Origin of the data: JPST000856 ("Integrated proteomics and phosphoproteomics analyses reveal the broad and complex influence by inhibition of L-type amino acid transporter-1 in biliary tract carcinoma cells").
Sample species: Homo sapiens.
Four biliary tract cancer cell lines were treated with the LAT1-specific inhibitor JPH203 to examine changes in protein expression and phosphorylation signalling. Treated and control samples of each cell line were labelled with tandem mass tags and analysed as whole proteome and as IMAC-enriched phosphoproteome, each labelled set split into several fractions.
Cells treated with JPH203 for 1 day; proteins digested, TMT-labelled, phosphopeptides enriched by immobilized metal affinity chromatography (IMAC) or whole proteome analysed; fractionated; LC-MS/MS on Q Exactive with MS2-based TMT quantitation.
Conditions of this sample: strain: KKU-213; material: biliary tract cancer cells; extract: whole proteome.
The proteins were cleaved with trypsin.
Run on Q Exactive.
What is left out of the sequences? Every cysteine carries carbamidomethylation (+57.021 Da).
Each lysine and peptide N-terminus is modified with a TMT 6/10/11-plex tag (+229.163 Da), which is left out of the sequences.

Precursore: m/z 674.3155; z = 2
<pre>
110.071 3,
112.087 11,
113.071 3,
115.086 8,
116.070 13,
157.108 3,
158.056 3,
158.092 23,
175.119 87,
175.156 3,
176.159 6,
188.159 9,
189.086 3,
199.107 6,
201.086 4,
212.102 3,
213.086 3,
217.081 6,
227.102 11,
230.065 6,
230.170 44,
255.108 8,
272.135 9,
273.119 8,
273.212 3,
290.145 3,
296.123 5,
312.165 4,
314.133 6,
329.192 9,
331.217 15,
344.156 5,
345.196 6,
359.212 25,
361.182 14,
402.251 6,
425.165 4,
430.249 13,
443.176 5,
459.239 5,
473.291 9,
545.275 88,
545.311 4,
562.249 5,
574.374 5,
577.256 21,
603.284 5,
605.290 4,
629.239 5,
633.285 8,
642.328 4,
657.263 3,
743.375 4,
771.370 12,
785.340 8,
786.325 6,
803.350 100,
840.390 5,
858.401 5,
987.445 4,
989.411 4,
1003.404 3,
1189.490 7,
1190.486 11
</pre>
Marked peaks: 175.119 is y1, 290.145 is y2, 361.182 is y3, 577.256 is y5, 803.350 is y7, 989.411 is y9, 359.212 is b1, 430.249 is b2, 545.275 is b3, 642.328 is b4, 771.370 is b5, 858.401 is b6, 987.445 is b7, 157.108 is y1-H2O, 158.092 is y1-NH3, 272.135 is y2-H2O, 273.119 is y2-NH3, 344.156 is y3-NH3, 785.340 is y7-H2O, 786.325 is y7-NH3, 840.390 is b6-H2O, 331.217 is a1, 402.251 is a2, 743.375 is a5, 189.086 is int(ES-CO), 199.107 is int(PE-CO), 201.086 is int(EA), 213.086 is int(DP), 217.081 is int(ES), 227.102 is int(PE), 296.123 is int(PES-H2O), 314.133 is int(PES), 443.176 is int(PESE), 629.239 is int(PESEAD), 112.087 is imm. R-NH3, 230.170 is whole tag
Best hit: EADPESEADR (confident, 99%)
Elemental formula: C51[13C]4H87N14[15N]O24; Calculated monoisotopic mass: 1346.6153 Da; Precursor error: +0.9 ppm; Backbone bonds with an ion: 9 of 9; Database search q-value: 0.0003; Organism: Homo sapiens; Precursor neutral mass: 1346.616 Da; Order not shown by the fragments: none